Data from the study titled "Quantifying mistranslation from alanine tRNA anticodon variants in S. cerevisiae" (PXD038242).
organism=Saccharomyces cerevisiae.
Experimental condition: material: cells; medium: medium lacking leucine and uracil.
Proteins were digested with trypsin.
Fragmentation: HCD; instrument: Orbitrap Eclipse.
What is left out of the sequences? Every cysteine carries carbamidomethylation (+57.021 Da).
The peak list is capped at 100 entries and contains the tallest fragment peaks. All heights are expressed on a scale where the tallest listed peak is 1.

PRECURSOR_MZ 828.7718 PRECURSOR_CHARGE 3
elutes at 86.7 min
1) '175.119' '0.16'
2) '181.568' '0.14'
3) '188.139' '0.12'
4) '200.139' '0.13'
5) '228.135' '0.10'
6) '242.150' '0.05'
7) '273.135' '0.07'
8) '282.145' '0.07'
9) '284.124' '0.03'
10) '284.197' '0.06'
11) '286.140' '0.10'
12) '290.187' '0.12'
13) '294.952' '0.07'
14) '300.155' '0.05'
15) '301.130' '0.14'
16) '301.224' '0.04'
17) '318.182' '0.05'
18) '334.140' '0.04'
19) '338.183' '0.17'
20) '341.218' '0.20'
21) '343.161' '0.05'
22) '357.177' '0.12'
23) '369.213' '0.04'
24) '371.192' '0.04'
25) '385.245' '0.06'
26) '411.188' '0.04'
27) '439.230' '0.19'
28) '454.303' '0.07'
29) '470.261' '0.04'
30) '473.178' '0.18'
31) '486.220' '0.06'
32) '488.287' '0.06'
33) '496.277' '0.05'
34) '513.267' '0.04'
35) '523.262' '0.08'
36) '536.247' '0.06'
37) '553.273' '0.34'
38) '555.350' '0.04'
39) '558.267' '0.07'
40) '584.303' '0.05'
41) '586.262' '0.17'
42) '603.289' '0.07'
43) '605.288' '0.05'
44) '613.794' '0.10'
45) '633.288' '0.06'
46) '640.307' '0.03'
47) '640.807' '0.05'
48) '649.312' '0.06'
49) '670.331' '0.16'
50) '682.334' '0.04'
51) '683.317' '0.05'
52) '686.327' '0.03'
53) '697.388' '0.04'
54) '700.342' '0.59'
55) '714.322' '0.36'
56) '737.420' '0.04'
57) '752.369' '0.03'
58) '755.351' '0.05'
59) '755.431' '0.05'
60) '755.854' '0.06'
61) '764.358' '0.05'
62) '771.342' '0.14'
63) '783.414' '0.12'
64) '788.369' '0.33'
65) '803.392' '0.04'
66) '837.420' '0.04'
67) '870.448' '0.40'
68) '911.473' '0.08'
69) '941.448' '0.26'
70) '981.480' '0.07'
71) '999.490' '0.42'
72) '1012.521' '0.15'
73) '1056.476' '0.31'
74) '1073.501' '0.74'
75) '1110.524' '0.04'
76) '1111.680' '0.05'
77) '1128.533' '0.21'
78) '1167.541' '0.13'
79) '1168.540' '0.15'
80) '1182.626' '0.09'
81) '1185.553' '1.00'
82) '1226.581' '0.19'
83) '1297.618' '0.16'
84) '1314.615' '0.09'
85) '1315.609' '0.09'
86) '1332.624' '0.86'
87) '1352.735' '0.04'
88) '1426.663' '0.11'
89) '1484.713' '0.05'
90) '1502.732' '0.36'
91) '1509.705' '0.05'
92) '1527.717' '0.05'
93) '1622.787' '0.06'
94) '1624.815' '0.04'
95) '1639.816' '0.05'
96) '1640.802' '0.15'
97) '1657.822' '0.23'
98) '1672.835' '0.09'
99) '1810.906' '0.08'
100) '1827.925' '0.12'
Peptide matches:
1) NIIENLYSNAK(ac)K(ac)TQIFGQYR | 0.75
2) none of these | 0.25
Explained peaks: 341.218 -> b3; 338.183 -> y2; 670.331 -> y5; 175.119 -> y1; 1012.521 -> y8; 200.139 -> a2; 783.414 -> y6; 228.135 -> b2; 1182.626 -> y9; 523.262 -> y4; 911.473 -> y7; 584.303 -> b5; 1352.735 -> y10; 697.388 -> b6; 470.261 -> b4